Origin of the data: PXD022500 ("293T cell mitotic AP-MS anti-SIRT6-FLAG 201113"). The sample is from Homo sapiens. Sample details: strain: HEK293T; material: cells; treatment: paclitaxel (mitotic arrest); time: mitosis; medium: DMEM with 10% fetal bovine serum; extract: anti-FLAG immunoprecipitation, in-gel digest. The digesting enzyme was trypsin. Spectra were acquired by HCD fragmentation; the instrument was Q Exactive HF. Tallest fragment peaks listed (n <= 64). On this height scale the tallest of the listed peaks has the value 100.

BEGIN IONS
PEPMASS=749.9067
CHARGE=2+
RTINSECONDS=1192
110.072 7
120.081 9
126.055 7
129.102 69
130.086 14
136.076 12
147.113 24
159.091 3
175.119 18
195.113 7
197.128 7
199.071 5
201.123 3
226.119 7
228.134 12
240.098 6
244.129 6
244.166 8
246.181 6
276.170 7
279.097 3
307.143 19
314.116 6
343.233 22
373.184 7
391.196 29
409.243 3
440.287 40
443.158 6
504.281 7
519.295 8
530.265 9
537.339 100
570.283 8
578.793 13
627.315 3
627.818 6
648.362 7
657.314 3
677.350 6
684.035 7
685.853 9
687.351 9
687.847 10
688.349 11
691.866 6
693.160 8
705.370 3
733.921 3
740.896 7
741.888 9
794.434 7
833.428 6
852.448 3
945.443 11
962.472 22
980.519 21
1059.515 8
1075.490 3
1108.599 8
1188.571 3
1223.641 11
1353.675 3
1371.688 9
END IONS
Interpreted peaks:
| m/z | ion |
|---|---|
| 120.08 | immonium F |
| 129.10 | y1-H2O+ |
| 130.09 | y1-NH3+ |
| 147.11 | y1+ |
| 159.09 | immonium W |
| 195.11 | int(PP) |
| 197.13 | int(PV) |
| 244.13 | int(DK) |
| 246.18 | y2+ |
| 276.17 | b2+ |
| 343.23 | y3+ |
| 373.18 | b3-H2O+ |
| 391.20 | b3+ |
| 440.29 | y4+ |
| 519.30 | b4+ |
| 530.27 | b8++ |
| 537.34 | y5+ |
| 570.28 | b9-NH3++ |
| 578.79 | b9++ |
| 627.32 | b10++ |
| 648.36 | y6-H2O+ |
| 677.35 | y11-NH3++ |
| 685.85 | y11++ |
| 687.35 | b5-H2O+ |
| 688.35 | b5-NH3+ |
| 705.37 | b5+ |
| 740.90 | p-H2O++ |
| 794.43 | y7+ |
| 833.43 | b6+ |
| 945.44 | b7-NH3+ |
| 962.47 | b7+ |
| 980.52 | y8+ |
| 1059.52 | b8+ |
| 1108.60 | y9+ |
| 1223.64 | y10+ |
| 1353.68 | y11-NH3+ |
Match: KFDKWQEPPPVK, probability 0.99
Intensity explained: 73% | Backbone bonds with an ion: 11 of 11 | Protein: U4/U6 small nuclear ribonucleoprotein Prp31 (PRPF31, Q8WWY3) | Position in protein: 327-338 | Protein's organism: Homo sapiens | Observed mass: 1497.799 Da | Order not shown by the fragments: none